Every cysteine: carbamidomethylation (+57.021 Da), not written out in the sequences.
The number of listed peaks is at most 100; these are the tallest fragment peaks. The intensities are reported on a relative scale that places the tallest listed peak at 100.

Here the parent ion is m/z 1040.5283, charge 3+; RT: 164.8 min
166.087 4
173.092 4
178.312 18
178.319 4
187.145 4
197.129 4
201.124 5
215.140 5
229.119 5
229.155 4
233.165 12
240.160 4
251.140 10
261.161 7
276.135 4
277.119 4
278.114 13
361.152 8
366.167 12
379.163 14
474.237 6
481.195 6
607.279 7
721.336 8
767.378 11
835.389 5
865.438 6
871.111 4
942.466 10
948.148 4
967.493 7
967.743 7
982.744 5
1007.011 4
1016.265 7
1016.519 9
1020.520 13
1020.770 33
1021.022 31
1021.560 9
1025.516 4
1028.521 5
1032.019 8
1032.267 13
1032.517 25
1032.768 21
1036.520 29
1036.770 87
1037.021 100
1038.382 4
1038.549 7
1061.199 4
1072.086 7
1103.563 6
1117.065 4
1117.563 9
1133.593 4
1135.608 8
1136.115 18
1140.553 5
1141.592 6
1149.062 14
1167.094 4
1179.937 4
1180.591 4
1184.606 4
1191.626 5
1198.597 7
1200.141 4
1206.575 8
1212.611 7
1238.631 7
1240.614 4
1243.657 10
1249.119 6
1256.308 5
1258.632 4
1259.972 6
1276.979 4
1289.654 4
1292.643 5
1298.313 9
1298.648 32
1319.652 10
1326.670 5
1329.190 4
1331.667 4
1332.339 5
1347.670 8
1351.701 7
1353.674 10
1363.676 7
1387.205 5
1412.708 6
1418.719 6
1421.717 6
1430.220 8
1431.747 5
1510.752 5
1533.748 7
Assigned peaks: 166.087: y1 +F; 1133.593: y10; 1021.560: y19++; 1072.086: y20++ +T; 1136.115: y22++ +GA; 1200.141: y23++ +Q; 1243.657: y24++ +S; 1329.190: y26++ +GN; 1430.220: y28++ +SD; 261.161: b2 +LF; 1191.626: y23-NH3++; 1421.717: y28-NH3++; 1412.708: b15-H2O; 1149.062: b23-H2O++; 1347.670: b27-H2O++; 233.165: a2
Best candidate: LFSDGNSQGATPAAIEKAVQ[+0.9840]EAQRAGIEIF, toss-up, 55% or LFSDGNSQGATPAAIEKAVQEAQ[+0.9840]RAGIEIF, long shot, 10%
Precursor neutral mass: 3118.563 Da

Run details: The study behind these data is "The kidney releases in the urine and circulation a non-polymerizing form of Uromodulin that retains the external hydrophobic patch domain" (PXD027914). Taxon: Homo sapiens. The sample: method: Orbitrap Fusion Lumos, chymotrypsin digest, EThcD. Cleaved with chymotrypsin. Fragmentation technique: HCD.